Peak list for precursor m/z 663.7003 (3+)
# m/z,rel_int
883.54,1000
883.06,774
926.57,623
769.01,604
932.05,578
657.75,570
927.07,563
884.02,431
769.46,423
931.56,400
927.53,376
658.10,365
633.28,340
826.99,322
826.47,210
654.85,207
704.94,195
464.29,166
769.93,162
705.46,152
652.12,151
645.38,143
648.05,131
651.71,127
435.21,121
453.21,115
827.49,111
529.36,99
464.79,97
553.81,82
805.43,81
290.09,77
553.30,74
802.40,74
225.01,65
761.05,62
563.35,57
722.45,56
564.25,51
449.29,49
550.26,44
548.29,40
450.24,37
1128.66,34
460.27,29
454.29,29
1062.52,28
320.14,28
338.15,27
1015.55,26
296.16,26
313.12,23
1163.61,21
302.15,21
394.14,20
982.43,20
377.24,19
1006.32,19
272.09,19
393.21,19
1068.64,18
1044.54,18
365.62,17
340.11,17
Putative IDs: {"HSLDQAPLAERIEAAVLR": "confident, 99%"}
Modified residues: none | Formula: C86H145N27O27 | Theoretical neutral mass: 1988.0803 Da | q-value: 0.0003 | Organism: Acidithiobacillus caldus | Observed mass: 1988.079 Da | Residues the ladder does not order: P7-E10, R11-R18
Peak labels: 225.01: b2; 320.14: b3-H2O; 338.15: b3; 453.21: b4; 454.29: b4+i; 464.29: y8^2 or y13-H2O^3; 652.12: b6; 657.75: parent-H2O^3; 704.94: y13^2; 769.01: y14^2; 826.47: y15^2; 883.06: y16^2; 926.57: y17^2; 1062.52: b10

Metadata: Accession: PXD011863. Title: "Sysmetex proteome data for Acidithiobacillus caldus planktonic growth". Sampled organism(s): Acidithiobacillus caldus. Sample details: material: planktonic cells. Digestion of the proteins employed trypsin. Acquisition was done on LTQ Orbitrap Elite. MS2 resolution: low (0.5 m/z tolerance).